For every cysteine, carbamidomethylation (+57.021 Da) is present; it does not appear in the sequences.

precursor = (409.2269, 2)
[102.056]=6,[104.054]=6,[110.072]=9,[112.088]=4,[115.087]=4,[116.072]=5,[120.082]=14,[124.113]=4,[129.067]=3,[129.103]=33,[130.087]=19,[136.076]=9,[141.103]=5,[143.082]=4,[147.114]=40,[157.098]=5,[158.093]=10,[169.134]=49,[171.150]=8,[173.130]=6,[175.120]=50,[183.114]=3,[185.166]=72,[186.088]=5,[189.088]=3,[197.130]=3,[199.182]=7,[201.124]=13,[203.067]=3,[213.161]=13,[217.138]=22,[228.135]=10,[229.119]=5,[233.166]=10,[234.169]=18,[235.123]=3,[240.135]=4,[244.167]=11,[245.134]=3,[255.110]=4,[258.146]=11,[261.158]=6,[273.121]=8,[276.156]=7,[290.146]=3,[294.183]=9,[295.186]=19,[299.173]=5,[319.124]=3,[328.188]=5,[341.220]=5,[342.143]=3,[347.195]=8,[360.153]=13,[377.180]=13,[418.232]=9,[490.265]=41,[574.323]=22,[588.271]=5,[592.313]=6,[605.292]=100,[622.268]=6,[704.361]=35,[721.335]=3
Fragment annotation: 175.120 -> y1 +R, 290.146 -> y2 +D, 377.180 -> y3 +S, 490.265 -> y4 +I, 605.292 -> y5 +D, 704.361 -> y6 +V, 213.161 -> b2 +IV, 328.188 -> b3 +D, 158.093 -> y1-17, 273.121 -> y2-17, 360.153 -> y3-17, 588.271 -> y5-17, 185.166 -> a2, 173.130 -> int(IS-28), 183.114 -> int(IS-18), 201.124 -> int(IS), 203.067 -> int(SD), 229.119 -> int(DI), 112.088 -> immonium R-17
Best candidate: IVDISDR [99%]
PTMs: none
Formula: C34H60N10O13
Precursor mass error: +6.2 ppm
Matched intensity: 47%
Bond coverage: 6 of 6
Source protein: Acetolactate synthase regulatory subunit (ILV6, A0A1D8PLB7)
Position in protein: 230-236
Measured neutral mass: 816.439 Da
Stretches of unproven order: none

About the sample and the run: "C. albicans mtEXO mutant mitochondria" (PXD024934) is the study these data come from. The sample derives from Candida albicans. Proteins were proteolysed with trypsin. MS2 spectra: HCD, acquired on LTQ Orbitrap Elite.